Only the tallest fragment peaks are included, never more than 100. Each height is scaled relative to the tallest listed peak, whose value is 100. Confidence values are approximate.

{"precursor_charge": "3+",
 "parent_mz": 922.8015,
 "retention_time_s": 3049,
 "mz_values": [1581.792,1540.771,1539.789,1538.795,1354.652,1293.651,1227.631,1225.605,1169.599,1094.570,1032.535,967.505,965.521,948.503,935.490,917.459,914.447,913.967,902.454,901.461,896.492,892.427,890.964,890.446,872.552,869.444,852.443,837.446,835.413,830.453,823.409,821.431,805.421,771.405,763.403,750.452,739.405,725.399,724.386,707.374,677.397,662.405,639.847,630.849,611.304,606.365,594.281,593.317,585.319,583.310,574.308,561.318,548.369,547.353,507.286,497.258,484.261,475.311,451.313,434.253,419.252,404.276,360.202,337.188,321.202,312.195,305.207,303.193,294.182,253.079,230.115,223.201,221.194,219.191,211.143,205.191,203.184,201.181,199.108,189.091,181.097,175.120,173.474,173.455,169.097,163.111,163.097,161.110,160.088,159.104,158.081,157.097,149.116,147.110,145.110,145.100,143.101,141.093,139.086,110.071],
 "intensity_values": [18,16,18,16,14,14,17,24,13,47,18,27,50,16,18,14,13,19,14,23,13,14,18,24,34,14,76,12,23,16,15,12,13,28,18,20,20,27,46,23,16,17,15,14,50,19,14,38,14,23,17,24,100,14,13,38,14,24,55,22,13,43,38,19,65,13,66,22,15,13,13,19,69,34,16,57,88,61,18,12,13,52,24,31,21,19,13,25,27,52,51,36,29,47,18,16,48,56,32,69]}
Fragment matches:
| m/z | ion |
|---|---|
| 110.071 | immonium H |
| 175.120 | y1 |
| 360.202 | y3 |
| 497.258 | y4 |
| 593.317 | b5^2 |
| 594.281 | y5-NH3 |
| 611.304 | y5 |
| 724.386 | y6 |
| 771.405 | b8^2 |
| 835.413 | y7-NH3 |
| 852.443 | y7 |
| 892.427 | b10-H2O^2 |
| 901.461 | b10^2 |
| 948.503 | y8-NH3 |
| 965.521 | y8 |
| 1094.570 | y9 |
| 1225.605 | y10 |
| 1354.652 | y11 |
| 1581.792 | y13 |
Rank 1: [+304.2054]-K[+304.2054]M[+15.9949]EGDLNEMEIQLNHANR, probability 0.98
Calculated mass: 2765.4050 Da; Cleavages seen: 11 of 17; Precursor neutral mass: 2765.383 Da

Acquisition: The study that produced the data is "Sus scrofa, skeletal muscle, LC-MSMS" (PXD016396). The sample is from Sus scrofa domesticus. Experimental condition: run type: fraction series; strain: Duroc x Landrace x Large White crossbred; material: longissimus dorsi skeletal muscle; multiplexed diets: control (1.31% lysine), lysine deficiency (0.83% lysine), lysine rescue, pooled reference; fraction: 10. The digesting enzyme was trypsin. Fragment spectra were generated by HCD and measured on Orbitrap Fusion.